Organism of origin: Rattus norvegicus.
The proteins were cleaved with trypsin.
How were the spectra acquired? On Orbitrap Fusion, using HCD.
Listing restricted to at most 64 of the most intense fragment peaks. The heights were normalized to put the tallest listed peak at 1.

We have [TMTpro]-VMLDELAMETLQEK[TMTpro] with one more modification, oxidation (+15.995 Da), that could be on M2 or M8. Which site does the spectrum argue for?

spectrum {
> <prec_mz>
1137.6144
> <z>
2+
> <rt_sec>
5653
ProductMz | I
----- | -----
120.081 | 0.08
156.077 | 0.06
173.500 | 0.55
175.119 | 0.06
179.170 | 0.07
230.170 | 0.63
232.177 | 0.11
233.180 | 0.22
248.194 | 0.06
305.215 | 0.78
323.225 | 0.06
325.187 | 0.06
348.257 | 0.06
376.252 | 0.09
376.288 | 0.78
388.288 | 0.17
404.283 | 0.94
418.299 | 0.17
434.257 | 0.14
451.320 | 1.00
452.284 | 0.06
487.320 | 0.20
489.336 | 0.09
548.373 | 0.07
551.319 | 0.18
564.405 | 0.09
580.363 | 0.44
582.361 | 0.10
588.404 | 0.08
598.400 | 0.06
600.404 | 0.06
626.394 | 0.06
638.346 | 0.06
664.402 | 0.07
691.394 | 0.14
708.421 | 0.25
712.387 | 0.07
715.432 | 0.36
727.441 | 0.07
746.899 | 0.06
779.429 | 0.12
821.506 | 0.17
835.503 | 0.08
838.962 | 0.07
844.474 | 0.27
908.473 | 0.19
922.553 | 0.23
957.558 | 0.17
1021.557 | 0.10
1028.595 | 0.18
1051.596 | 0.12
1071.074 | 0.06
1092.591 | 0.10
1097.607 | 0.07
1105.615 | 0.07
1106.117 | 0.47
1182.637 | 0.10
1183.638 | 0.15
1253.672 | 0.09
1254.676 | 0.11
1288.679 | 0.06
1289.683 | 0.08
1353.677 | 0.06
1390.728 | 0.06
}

Judged by b2 at 551.319, b4 at 779.429 and b5 at 908.473, the fit is to M2 and not to M8. The position is M2, as in [TMTpro]-VM[Oxidation]LDELAMETLQEK[TMTpro].

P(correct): 99%
Explained peaks: y1 = 451.320 | y2 = 580.363 | y3 = 708.421 | y4 = 821.506 | y5 = 922.553 | y6 = 1051.596 | y7 = 1182.637 | y8 = 1253.672 | b1 = 404.283 | b2 = 551.319 | b3 = 664.402 | b4 = 779.429 | b5 = 908.473 | b6 = 1021.557 | b7 = 1092.591 | y3-NH3 = 691.394 | b2-CH4SO = 487.320 | b3-CH4SO = 600.404 | b4-CH4SO = 715.432 | b5-CH4SO = 844.474 | b6-CH4SO = 957.558 | b7-CH4SO = 1028.595 | b9-CH4SO = 1288.679 | a1 = 376.288 | precursor-CH4SO²⁺ = 1105.615 | tag ion = 305.215 | y8 M+1 = 1254.676 | b9-CH4SO M+1 = 1289.683